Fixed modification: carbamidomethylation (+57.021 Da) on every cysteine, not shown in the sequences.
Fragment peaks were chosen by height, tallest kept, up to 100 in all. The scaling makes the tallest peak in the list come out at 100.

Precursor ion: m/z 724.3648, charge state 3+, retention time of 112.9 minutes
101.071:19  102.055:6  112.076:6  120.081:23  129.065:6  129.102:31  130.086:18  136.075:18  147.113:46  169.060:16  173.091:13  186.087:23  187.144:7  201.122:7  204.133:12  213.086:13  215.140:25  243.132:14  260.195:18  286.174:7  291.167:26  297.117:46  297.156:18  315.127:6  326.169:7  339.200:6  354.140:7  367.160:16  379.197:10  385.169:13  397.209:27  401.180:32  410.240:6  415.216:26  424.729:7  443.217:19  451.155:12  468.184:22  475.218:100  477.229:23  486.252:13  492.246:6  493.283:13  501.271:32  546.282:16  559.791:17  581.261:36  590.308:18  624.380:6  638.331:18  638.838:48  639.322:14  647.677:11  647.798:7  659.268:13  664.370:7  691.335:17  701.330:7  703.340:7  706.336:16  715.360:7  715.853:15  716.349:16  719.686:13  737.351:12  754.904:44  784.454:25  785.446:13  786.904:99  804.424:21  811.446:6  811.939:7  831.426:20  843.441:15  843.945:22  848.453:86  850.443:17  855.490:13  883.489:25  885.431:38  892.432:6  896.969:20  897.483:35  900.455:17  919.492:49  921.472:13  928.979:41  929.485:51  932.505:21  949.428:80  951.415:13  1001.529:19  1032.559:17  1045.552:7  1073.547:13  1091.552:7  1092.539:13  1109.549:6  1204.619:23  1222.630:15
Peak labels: 147.11 y1 +K, 204.13 y2 +G, 291.17 y3 +S, 477.23 y5 +AD, 590.31 y6 +I, 737.35 y7 +M[+15.9949], 949.43 y9 +PD, 475.22 y9++, 786.90 y15++, 843.44 y16++ +L, 900.46 y17++ +N, 928.98 y18++ +G, 315.13 b3 +EGQ, 1109.55 b11, 1222.63 b12 +I, 129.10 y1-H2O, 130.09 y1-NH3, 885.43 y9-CH4SO, 443.22 y9-CH4SO++, 754.90 y15-CH4SO++, 811.45 y16-CH4SO++, 169.06 b2-H2O, 297.12 b3-H2O, 354.14 b4-H2O, 468.18 b5-H2O, 581.26 b6-H2O, 1091.55 b11-H2O, 1092.54 b11-NH3, 546.28 b11-H2O++, 102.06 a1, 326.17 int IPD, 624.38 int PVRGTI, 659.27 int PDM[+15.9949]IAD, 101.07 imm. Q, 843.95 y16++ 13C, 929.49 y18++ 13C
Sequence: EGQGNLPVRGTIPDM[+15.9949]IADSGK 99%
PTMs: oxidation on M15
Elemental formula: C90H151N27O33S
Error: +1.7 ppm
Protein match: NEDD8-activating enzyme E1 regulatory subunit (NAE1, Q13564)
Residues: 318-338
Taxon: Homo sapiens
Residues the ladder does not order: E1-Q3, P7-T11, P13-D14, A17-D18

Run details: Sample organism: Homo sapiens. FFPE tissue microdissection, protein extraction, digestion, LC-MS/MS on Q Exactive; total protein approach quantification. Sample details: material: colorectal tissue, microdissected cells (FFPE); clinical group: adenoma. The proteins were cleaved with trypsin. Method used for fragmentation: HCD.